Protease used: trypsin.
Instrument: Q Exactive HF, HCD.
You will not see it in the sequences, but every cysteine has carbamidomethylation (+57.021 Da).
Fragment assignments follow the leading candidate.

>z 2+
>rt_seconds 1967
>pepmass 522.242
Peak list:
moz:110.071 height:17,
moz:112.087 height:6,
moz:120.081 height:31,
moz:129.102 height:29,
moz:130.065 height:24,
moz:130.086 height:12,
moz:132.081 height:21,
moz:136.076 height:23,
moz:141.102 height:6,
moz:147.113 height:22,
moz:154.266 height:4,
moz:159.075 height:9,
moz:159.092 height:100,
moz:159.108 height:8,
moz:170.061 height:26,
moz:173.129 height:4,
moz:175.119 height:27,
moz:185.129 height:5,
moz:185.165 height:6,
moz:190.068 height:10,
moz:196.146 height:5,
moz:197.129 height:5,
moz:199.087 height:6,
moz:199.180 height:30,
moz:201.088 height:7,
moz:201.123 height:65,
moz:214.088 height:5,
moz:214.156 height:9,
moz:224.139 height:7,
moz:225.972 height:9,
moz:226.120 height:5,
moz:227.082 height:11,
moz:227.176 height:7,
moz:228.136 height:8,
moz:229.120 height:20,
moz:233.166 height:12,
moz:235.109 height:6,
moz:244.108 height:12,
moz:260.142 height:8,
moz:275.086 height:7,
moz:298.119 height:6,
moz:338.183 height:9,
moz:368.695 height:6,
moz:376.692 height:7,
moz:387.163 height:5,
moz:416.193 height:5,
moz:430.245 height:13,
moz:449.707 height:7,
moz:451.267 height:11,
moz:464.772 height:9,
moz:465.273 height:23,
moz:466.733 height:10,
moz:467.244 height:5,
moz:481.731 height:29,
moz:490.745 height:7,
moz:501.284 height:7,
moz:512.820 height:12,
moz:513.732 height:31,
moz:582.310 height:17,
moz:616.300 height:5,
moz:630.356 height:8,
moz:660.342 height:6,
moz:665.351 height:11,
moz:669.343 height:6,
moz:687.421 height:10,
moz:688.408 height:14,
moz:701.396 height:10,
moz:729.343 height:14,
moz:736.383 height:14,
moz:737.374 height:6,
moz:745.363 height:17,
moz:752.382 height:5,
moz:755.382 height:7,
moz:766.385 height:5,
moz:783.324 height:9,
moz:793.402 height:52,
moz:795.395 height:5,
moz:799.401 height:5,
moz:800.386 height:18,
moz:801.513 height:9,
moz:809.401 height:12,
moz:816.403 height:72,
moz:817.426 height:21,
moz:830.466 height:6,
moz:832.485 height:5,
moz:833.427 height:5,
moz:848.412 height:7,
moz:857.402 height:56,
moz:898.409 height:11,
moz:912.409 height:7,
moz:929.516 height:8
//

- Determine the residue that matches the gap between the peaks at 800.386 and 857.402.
  The distance between the peaks is 57.016, which fits the residue mass of glycine (G), 57.021.

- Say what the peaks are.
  {"159.09": "Imm-W", "857.40": "y7", "793.40": "y7-CH4SO", "513.73": "precursor-NH3^2", "175.12": "y1", "136.08": "Imm-Y", "800.39": "y6", "582.31": "y4", "729.34": "y5", "736.38": "y6-CH4SO", "244.11": "b2", "451.27": "y3", "338.18": "y2", "112.09": "Imm-R-NH3"}

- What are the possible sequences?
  {"WGAM(+15.99)MLYR": "95%", "WGAMM(+15.99)LYR": "5%"}

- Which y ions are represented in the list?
  y1, y2, y3, y4, y5, y6 and y7.

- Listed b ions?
  b2.

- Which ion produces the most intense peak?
  m/z 159.092 is identified as Imm-W, representing the immonium ion of tryptophan.

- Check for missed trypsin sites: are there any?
  No.